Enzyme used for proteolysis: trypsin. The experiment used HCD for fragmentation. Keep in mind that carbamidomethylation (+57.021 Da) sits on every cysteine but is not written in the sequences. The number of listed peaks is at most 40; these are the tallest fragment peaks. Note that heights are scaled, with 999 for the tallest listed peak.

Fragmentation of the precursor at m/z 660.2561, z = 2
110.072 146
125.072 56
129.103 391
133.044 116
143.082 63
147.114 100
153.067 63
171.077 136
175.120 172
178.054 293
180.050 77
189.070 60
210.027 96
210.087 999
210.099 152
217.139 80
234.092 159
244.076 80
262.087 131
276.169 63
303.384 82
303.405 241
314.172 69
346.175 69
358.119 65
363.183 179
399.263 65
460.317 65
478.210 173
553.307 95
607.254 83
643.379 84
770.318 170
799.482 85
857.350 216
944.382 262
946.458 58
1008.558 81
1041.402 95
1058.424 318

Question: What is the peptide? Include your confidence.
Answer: CTNSSYEDMGR [0.99]

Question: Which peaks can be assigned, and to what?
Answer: [(133.044, "a1+"), (175.120, "y1+"), (234.092, "a2+"), (244.076, "b2-H2O+"), (262.087, "b2+"), (358.119, "b3-H2O+"), (363.183, "y3+"), (478.210, "y4+"), (607.254, "y5+"), (770.318, "y6+"), (857.350, "y7+"), (944.382, "y8+"), (1041.402, "y9-NH3+"), (1058.424, "y9+")]

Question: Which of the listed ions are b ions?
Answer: b2.

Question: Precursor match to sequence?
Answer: Taking 660.2532 as the calculated m/z, the error equals +4.4 ppm.

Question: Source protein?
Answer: Aconitate hydratase, mitochondrial (mAcon1, Q9VIE8), residues 393 to 403 (other genes whose proteins hold it: 1).

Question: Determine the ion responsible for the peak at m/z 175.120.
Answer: m/z 175.120 is y1+: the last residue (R), charge 1+.